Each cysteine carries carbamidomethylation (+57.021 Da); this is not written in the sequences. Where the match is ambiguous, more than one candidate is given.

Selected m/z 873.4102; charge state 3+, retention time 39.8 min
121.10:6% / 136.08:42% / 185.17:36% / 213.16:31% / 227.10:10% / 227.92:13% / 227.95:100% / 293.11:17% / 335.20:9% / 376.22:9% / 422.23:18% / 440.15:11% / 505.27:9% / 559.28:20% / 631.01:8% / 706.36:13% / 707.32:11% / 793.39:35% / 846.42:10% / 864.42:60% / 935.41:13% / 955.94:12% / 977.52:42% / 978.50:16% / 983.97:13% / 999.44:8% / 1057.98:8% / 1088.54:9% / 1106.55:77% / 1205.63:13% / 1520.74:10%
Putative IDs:
1) VLYEM[Oxidation]GPEYSNNVELASFHSTSK: near certain
PTMs: oxidation on M5
Chemical formula: C115H172N28O40S
Explained intensity: 74%
Bonds covered: 15 of 22
Measured neutral mass: 2617.209 Da
Identified fragments: 136.08 [Imm-Y]; 185.17 [a2]; 213.16 [b2]; 227.10 [PE internal]; 293.11 [YE internal]; 335.20 [y3]; 376.22 [b3]; 422.23 [y4]; 440.15 [YEM[Oxidation] internal]; 505.27 [b4]; 559.28 [y5]; 706.36 [y6]; 793.39 [y7]; 846.42 [y8-H2O]; 864.42 [y8]; 935.41 [b8]; 977.52 [y9]; 983.97 [y18(2+)]; 1088.54 [y10-H2O]; 1106.55 [y10]; 1205.63 [y11]; 1520.74 [y14]

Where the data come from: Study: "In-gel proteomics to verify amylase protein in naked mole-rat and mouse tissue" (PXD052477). Species listed for the study: Mus musculus and Heterocephalus glaber. Sample conditions: extract: in-gel tryptic digest. Digestion was done with trypsin. Instrument: Orbitrap Exploris 480; fragmentation: HCD.